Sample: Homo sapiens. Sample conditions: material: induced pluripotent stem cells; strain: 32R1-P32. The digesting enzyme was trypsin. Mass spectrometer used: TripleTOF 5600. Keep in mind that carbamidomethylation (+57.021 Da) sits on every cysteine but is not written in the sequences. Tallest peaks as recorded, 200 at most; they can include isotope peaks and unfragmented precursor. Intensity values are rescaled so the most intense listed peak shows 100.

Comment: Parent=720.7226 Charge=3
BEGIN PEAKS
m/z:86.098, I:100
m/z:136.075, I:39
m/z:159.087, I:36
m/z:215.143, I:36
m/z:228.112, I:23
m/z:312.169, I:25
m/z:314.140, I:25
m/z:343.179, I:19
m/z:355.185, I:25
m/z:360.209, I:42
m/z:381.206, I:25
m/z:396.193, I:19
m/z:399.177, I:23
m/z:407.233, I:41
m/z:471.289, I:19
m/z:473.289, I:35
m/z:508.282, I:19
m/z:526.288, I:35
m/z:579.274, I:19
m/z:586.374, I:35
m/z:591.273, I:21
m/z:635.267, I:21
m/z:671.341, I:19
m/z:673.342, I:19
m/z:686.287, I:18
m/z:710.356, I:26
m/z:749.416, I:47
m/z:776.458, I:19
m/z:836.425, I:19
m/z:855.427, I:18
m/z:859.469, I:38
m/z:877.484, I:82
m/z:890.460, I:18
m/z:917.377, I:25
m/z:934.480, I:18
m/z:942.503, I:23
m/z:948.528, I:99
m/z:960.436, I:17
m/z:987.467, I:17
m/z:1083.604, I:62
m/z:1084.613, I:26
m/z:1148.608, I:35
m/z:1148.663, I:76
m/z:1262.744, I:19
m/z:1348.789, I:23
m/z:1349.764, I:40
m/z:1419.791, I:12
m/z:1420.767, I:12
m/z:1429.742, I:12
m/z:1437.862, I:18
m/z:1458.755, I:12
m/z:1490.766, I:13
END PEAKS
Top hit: (pyro)-QVTITGSAASISLAQYLINAR
ID confidence: 90%
Molecular formula: C95H158N26O31; Monoisotopic mass: 2159.1586 Da; Matched intensity: 43%; Bond coverage: 8 of 20; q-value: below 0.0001; Organism: Homo sapiens; Measured neutral mass: 2159.146 Da; Order taken from the database: Q1-T5, G6-A8, A9-I11, S12-L13, I18-R21
Peak labels: 86.098 [imm. L/I]; 948.528 [y8]; 877.484 [y7]; 1148.663 [y10]; 749.416 [y6]; 407.233 [b4-H2O]; 136.075 [imm. Y]; 859.469 [y17-H2O++]; 526.288 [b5]; 473.289 [y4]; 586.374 [y5]; 343.179 [y3-NH3]; 508.282 [b5-H2O]; 1419.791 [y13]